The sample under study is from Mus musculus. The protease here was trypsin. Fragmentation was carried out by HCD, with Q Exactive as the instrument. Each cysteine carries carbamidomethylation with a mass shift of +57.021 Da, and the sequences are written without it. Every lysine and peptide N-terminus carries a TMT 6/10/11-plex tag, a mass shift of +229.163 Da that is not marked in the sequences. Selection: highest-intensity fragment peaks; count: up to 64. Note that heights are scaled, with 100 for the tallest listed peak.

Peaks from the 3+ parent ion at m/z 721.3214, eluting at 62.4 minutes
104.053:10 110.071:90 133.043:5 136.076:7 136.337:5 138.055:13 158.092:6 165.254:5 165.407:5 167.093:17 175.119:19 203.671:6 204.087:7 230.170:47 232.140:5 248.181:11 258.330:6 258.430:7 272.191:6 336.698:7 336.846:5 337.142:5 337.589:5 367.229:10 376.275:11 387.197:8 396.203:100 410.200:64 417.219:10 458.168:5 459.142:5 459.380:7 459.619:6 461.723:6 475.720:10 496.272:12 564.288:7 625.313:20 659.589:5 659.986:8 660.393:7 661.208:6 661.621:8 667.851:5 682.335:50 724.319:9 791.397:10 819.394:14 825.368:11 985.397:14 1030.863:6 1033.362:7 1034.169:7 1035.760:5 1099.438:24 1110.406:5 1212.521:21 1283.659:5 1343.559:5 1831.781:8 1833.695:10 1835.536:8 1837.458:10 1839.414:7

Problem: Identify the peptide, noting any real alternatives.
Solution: HEEGHMLNCTCFGQGR
Estimated probability: 99%

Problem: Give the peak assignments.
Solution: [(110.071, "immonium H"), (410.200, "b5^2+"), (682.335, "b4"), (230.170, "cleaved tag"), (1099.438, "y9"), (1212.521, "y10"), (625.313, "b3"), (175.119, "y1"), (819.394, "b5"), (985.397, "y8"), (496.272, "b2"), (825.368, "y7"), (367.229, "b1"), (104.053, "immonium M"), (417.219, "y4"), (791.397, "a5"), (475.720, "b6^2+"), (724.319, "y6"), (564.288, "y5"), (158.092, "y1-17"), (232.140, "y2"), (1343.559, "y11"), (133.043, "immonium C(cam)")]

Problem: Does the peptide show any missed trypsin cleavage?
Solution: Missed sites: 0.

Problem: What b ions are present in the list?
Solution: b1, b2, b3, b4, b5 and b6.

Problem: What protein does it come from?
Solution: Fibronectin (Fn1, P11276), residues 535 to 550.